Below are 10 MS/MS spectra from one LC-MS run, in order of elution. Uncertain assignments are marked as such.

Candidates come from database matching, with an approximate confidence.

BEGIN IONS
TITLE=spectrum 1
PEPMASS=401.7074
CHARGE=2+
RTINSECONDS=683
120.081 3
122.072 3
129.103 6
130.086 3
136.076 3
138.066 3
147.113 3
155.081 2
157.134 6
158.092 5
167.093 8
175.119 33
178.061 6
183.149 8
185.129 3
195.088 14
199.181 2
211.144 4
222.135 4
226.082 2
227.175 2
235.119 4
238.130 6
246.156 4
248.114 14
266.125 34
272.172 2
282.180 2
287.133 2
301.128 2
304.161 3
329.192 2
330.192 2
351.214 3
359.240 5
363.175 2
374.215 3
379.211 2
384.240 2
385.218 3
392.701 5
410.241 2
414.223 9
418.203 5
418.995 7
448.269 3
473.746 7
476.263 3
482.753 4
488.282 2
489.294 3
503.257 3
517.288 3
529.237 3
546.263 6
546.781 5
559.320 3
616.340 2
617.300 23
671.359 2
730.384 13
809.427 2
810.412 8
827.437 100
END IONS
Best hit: QDAEIAR - good
Assignments: y1-NH3+ (158.092); y1+ (175.119); b2-H2O+ (226.082); y2+ (246.156); a3+ (287.133); y3+ (359.240); precursor-H2O++ (392.701); y4+ (488.282); y5+ (559.320)

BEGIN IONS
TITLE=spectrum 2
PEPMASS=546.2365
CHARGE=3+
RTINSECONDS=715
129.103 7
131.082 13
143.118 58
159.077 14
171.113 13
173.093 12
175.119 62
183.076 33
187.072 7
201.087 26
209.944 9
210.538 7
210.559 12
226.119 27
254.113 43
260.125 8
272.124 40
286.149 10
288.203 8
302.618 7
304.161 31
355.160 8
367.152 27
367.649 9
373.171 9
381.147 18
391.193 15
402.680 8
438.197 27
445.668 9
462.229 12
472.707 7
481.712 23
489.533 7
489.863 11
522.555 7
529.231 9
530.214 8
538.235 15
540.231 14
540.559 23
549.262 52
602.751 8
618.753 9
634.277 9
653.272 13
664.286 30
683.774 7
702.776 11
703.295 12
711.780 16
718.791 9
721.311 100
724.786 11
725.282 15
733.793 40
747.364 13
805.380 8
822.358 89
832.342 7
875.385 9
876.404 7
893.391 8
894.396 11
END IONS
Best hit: AVTEQGHELSNEER and a calcium ion in place of two protons (+37.947 Da), position not fixed by the fragments - good
Assignments: a2+ (143.118); b2+ (171.113); y1+ (175.119); y2-H2O+ (286.149); y2+ (304.161); b7++ (381.147); b8++ (445.668); y12+++ (489.533); y12+++ M+1 (489.863); y13+++ (522.555); y4-H2O+ (529.231); y4-NH3+ (530.214); precursor-H2O+++ (540.231); precursor-NH3+++ (540.559); b11++ (602.751); y5+ (634.277); y12-H2O++ (724.786); y12-NH3++ (725.282); y12++ (733.793); y6+ (747.364); y7+ (876.404)

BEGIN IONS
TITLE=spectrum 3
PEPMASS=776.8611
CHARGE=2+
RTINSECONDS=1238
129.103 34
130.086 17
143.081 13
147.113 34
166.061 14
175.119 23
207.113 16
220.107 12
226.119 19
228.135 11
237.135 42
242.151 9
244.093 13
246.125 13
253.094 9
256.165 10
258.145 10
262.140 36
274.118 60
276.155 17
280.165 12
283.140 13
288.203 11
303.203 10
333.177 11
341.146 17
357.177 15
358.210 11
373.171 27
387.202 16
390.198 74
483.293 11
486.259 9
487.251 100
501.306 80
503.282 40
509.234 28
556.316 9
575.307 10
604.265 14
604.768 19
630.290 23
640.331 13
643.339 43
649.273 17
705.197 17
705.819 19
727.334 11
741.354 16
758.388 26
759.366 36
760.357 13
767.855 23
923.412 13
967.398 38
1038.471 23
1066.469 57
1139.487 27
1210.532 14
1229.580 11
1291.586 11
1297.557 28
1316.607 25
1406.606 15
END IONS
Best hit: AALSASEGEEVPQDK, carrying a sodium ion in place of a proton (+21.982 Da) at an undetermined site - good
Assignments: y1-H2O+ (129.103); y1-NH3+ (130.086); b2+ (143.081); y1+ (147.113); internal PQ (226.119); internal QD (244.093); b3+ (256.165); y2+ (262.140); internal PQD (341.146); y3-NH3+ (373.171); y3+ (390.198); y4+ (487.251); y12++ (649.273); y13++ (705.819); y14++ (741.354); precursor-H2O++ (767.855); y8+ (923.412); b10+ (967.398); a11+ (1038.471); b11+ (1066.469); y10+ (1139.487); y11+ (1210.532); b13+ (1291.586); y12+ (1297.557); b14+ (1406.606)

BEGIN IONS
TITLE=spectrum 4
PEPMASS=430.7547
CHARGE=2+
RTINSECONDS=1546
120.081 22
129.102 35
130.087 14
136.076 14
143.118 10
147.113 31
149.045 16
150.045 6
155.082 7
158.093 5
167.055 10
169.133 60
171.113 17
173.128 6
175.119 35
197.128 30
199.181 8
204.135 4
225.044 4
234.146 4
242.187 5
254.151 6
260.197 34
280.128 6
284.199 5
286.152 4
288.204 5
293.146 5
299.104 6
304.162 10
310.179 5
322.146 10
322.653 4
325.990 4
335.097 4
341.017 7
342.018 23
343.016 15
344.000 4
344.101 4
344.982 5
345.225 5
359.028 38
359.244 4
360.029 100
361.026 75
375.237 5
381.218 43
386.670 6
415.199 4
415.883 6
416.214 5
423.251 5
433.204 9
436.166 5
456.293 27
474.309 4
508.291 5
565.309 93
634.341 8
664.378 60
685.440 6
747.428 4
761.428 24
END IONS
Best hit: VPVGYGIR - firm
Assignments: Y immonium (136.076); y1-NH3+ (158.093); a2+ (169.133); y1+ (175.119); b2+ (197.128); internal PVG (254.151); y2+ (288.204); y3+ (345.225); y7++ (381.218); y4+ (508.291); y5+ (565.309); y6+ (664.378); y7+ (761.428)

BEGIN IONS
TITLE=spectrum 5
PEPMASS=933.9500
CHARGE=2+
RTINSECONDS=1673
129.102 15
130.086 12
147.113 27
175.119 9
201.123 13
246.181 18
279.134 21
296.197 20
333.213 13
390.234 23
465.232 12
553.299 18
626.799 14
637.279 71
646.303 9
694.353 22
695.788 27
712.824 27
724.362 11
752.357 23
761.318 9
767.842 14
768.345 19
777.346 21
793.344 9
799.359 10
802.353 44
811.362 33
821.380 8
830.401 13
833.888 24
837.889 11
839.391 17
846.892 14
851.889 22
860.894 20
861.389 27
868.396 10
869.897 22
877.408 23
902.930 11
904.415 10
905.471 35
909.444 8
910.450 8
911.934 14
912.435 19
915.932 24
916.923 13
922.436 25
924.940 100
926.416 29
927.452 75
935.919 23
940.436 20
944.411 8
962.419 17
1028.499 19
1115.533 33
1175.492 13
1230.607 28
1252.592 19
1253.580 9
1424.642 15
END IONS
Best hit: no confident match

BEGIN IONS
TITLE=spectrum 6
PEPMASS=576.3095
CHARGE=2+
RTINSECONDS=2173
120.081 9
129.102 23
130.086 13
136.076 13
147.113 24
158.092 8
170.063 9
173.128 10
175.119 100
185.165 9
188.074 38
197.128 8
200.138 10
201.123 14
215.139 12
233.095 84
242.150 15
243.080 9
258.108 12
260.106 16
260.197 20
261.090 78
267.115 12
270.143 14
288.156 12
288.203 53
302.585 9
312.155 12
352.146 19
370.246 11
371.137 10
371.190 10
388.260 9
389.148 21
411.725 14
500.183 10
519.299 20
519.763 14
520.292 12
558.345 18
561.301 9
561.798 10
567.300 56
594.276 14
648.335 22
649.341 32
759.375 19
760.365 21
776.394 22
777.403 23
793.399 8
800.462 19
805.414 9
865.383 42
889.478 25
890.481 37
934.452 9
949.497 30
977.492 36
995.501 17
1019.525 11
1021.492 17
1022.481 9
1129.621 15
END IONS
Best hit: LSELEAALQR plus a sodium ion in place of a proton (+21.982 Da), site not determined - good
Assignments: y1-NH3+ (158.092); a2+ (173.128); y1+ (175.119); b2+ (201.123); b3+ (352.146); y9++ (519.763); precursor-H2O++ (567.300); b5+ (594.276); y7+ (800.462); y8-NH3+ (934.452); a9+ (949.497); b9+ (977.492); y9-NH3+ (1021.492)

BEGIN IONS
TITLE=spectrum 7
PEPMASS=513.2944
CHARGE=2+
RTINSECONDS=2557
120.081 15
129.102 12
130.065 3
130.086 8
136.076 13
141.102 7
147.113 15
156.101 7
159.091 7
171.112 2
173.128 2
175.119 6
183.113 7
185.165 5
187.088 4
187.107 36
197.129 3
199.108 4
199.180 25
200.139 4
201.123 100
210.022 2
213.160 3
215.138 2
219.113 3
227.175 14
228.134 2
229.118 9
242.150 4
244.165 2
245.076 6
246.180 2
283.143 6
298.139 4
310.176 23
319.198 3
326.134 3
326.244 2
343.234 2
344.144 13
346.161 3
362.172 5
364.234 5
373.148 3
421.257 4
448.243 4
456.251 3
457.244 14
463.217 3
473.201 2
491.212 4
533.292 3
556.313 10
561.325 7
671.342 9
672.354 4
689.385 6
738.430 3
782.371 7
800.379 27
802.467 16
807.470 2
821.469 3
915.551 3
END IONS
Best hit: ILHGLGFTPA - fair
Assignments: F immonium (120.081); y2+ (187.107); a2+ (199.180); b2+ (227.175); b3+ (364.234); b4+ (421.257); b7+ (738.430); b8-H2O+ (821.469)

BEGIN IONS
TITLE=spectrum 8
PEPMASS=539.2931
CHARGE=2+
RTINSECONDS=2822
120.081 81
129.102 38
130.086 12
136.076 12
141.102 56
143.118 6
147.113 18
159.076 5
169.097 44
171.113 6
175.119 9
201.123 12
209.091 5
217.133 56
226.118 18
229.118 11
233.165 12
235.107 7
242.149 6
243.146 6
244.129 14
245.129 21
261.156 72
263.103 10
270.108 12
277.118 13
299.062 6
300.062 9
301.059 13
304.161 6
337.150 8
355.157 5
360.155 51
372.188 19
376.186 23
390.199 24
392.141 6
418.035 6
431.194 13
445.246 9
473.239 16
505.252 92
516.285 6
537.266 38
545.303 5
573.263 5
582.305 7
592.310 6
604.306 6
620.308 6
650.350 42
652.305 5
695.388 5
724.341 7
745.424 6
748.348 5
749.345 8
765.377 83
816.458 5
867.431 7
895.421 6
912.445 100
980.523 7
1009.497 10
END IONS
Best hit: PGDLLYFPR - fair
Assignments: F immonium (120.081); Y immonium (136.076); y1+ (175.119); b3+ (270.108); y4+ (582.305); y5+ (695.388); y8+ (980.523)

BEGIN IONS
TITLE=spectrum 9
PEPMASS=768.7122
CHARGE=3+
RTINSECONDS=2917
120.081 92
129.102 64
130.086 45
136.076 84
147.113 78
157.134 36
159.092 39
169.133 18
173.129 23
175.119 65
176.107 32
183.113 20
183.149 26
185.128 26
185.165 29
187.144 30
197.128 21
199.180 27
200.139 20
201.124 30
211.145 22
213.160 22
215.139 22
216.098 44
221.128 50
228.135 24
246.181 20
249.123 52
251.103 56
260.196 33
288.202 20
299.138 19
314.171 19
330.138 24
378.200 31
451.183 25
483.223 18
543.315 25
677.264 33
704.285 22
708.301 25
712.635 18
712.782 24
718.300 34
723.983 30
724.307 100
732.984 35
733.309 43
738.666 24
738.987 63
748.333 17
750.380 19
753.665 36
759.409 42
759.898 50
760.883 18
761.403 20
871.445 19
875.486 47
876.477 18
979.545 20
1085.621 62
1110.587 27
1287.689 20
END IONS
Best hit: AIELLQEFSDQHPENAAEIK and a sodium ion in place of a proton (+21.982 Da), position not fixed by the fragments - tentative
Assignments: F immonium (120.081); y1-H2O+ (129.102); y1-NH3+ (130.086); y1+ (147.113); a2+ (157.134); b2+ (185.128); y2+ (260.196); b3+ (314.171); y8+ (871.445)

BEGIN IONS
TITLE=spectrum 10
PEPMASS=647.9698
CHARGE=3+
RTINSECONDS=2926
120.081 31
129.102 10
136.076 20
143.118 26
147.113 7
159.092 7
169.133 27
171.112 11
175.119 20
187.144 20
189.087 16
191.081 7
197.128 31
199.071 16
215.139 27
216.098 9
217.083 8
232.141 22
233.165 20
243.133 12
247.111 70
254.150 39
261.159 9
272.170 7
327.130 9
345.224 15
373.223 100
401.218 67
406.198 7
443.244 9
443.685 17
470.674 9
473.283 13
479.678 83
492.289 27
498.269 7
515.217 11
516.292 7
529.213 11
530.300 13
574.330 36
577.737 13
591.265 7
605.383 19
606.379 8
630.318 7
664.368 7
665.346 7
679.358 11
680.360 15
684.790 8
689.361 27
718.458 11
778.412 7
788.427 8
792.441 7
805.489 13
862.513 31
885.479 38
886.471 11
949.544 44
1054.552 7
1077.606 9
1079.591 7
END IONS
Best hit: GLLSDSMTDVPVDTGVAAR with a potassium ion in place of a proton (+37.956 Da) (unlocalised) - tentative
Assignments: a2+ (143.118); b2+ (171.112); y1+ (175.119); y9++ (443.244); y5+ (473.283); y6+ (574.330); y7+ (689.361); y8+ (788.427); y9+ (885.479)

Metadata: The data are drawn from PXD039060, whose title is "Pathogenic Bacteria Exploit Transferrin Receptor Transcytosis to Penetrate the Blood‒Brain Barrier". Taxon: Homo sapiens. Experimental condition: strain: HBMEC (human brain microvascular endothelial cells). Enzymatic digestion was performed using trypsin. For these measurements the instrument was Q Exactive HF and fragmentation was done by HCD.